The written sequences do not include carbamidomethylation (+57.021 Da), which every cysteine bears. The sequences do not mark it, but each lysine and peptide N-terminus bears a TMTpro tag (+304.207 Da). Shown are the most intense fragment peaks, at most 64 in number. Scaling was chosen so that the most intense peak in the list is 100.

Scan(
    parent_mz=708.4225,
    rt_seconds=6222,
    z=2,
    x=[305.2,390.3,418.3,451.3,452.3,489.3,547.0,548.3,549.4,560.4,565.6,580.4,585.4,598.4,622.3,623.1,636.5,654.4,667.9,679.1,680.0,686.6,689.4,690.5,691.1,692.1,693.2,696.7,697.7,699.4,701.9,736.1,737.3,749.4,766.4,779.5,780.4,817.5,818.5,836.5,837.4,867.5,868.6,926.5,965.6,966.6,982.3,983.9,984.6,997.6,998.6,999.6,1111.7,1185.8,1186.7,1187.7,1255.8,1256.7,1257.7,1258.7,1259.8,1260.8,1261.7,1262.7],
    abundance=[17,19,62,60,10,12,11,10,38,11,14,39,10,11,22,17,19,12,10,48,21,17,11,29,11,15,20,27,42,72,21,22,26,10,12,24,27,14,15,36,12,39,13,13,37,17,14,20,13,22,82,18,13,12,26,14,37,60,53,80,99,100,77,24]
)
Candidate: LMSTVEK
P(correct): 98%
Other candidates: none
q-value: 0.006
Species: Homo sapiens
Order taken from the database: T4-V5
Assigned peaks:
451.3	y1+
580.4	y2+
780.4	y4+
867.5	y5+
998.6	y6+
418.3	b1+
549.4	b2+
636.5	b3+
836.5	b5+
965.6	b6+
818.5	b5-H2O+
390.3	a1+
699.4	prec-H2O++
452.3	y1+ isotope
837.4	b5+ isotope
868.6	y5+ isotope
966.6	b6+ isotope
999.6	y6+ isotope

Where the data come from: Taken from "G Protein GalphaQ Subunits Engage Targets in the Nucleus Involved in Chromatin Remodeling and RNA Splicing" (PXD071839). The sample originates from Homo sapiens. Biotin labeling (500 µM, 1 h), streptavidin pulldown, on-bead trypsin digestion, TMT10plex labeling, high-pH reversed-phase fractionation into 8 fractions; nano-LC C18 on Orbitrap Fusion with multinotch SPS-MS3; Proteome Discoverer 2.4. Sample details: strain: HEK293A; material: cells; extract: streptavidin pulldown of biotinylated proteins; multiplexed conditions: Galphaq(Q209L)-TurboID, Galphaq(wild type)-TurboID, TurboID-CaaX control. Digested with trypsin. Run on Orbitrap Fusion, fragmented with CID. Low-resolution MS/MS; allow 0.5 m/z on fragment masses.